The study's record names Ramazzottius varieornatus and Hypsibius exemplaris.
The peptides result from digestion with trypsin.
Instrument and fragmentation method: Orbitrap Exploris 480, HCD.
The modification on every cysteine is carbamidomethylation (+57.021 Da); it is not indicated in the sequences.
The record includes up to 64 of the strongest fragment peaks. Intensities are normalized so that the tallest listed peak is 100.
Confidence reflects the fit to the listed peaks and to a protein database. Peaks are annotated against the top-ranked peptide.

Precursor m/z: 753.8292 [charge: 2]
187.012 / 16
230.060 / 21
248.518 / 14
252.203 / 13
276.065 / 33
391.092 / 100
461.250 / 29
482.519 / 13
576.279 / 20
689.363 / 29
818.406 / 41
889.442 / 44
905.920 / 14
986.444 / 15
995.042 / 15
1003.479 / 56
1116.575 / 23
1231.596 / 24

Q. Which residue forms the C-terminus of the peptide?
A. Arginine [R].

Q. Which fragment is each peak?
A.
276.07  b2+
391.09  b3+
461.25  y4+
576.28  y5+
689.36  y6+
818.41  y7+
889.44  y8+
986.44  y9-NH3+
1003.48  y9+
1116.58  y10+
1231.60  y11+

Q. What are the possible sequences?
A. CDDLNAELDASQR (confidence 99%)

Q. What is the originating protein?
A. Myosin heavy chain (RvY_18124-1, A0A1D1W4M8, Ramazzottius varieornatus), residues 1462 to 1474 (other genes whose proteins hold it: 2).

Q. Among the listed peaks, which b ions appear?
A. b2 and b3.